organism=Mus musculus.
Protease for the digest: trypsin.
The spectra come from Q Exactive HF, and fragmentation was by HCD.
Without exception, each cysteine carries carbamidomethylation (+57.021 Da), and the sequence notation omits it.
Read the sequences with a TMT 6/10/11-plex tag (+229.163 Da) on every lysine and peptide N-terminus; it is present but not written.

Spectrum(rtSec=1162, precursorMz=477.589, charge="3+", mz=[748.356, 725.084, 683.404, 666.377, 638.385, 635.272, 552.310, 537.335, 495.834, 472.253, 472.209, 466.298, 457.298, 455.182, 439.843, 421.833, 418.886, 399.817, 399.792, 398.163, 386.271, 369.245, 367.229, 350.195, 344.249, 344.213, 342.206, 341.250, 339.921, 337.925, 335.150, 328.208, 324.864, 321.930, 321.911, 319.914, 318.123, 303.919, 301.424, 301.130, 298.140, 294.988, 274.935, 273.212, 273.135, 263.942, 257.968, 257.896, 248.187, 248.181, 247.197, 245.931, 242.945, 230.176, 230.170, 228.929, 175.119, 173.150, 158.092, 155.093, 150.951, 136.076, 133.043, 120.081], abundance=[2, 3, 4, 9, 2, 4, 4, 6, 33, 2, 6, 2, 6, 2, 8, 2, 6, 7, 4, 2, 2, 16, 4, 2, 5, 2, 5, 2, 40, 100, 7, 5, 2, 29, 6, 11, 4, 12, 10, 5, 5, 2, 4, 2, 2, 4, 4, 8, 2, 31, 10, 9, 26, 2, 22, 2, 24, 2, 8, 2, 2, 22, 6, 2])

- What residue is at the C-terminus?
  R = arginine.

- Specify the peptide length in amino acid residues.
  Its length is 9 residues.

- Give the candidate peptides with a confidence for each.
  RPAEIYHCR, 0.99

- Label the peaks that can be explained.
  immonium C(cam) 133.04; immonium Y 136.08; y1-NH3 158.09; y1 175.12; whole tag 230.17; y2-NH3 318.12; y2 335.15; b4++ 342.21; b1 386.27; y3-NH3 455.18; b2-NH3 466.30; y3 472.21; b3-NH3 537.34; y4 635.27; b4-NH3 666.38; b4 683.40; y5 748.36

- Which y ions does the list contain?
  y1, y2, y3, y4 and y5.